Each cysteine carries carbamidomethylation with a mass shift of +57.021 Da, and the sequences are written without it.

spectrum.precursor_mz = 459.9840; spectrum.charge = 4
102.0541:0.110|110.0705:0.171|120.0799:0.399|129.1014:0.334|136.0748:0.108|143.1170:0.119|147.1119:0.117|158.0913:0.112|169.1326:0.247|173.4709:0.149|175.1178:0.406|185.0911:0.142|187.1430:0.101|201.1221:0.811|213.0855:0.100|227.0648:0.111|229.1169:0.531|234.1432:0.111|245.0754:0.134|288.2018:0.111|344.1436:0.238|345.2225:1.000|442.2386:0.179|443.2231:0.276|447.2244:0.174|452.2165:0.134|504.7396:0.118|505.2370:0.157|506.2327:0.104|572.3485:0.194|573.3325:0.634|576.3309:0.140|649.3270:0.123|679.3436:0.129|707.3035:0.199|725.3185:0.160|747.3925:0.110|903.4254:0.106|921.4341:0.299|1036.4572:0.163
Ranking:
1. VEDPVGHKDDTALN[Deamidated]GIR, fairly high
Monoisotopic mass: 1835.9014 Da
Error: +3.0 ppm
Matched intensity: 58%
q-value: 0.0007
Observed mass: 1835.907 Da
Residues whose order the peaks leave open: V1-E2, P4-V5, G6-A12, L13-N14
Fragment matches: y1 175.1178; y2 288.2018; y3 345.2225; y5 573.3325; y12^2+ 649.3270; y14^2+ 747.3925; b2 229.1169; b3 344.1436; y1-NH3 158.0913; y4-H2O 442.2386; y4-NH3 443.2231; a2 201.1221; int DP-CO 185.0911; int DP 213.0855; int ED-H2O 227.0648; int ED 245.0754; Imm-E 102.0541; Imm-H 110.0705

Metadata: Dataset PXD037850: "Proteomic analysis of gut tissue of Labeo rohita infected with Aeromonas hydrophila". Species of origin: Labeo rohita. Sample details: material: intestine tissue; treatment: vehicle (PBS injection); time: 48 hours post infection. The proteins underwent trypsin digestion. Instrument used: Orbitrap Fusion. Fragmentation used: HCD.